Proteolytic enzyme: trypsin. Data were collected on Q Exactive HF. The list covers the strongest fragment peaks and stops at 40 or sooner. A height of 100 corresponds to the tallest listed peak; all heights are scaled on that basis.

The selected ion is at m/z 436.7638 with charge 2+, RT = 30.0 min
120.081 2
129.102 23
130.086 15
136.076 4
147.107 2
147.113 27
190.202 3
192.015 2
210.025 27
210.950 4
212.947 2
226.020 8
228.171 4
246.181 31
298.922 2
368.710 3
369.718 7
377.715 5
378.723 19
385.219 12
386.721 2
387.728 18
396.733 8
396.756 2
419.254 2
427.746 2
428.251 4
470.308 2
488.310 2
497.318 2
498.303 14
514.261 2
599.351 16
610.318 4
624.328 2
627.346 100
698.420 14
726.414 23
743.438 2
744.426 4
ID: KDLAAQVK
Assignment confidence: 0.70
Other possibilities: RVEIEVK 0.05; anything else 0.25
Precursor neutral mass: 871.513 Da
Ions assigned for the first candidate: b6 at 627.35, y2 at 246.18, y1 at 147.11, y1-H2O at 129.10, b7 at 726.41, a6 at 599.35, y1-NH3 at 130.09, a7 at 698.42, y2-H2O at 228.17, b4 at 428.25, b6-NH3 at 610.32, y7 at 744.43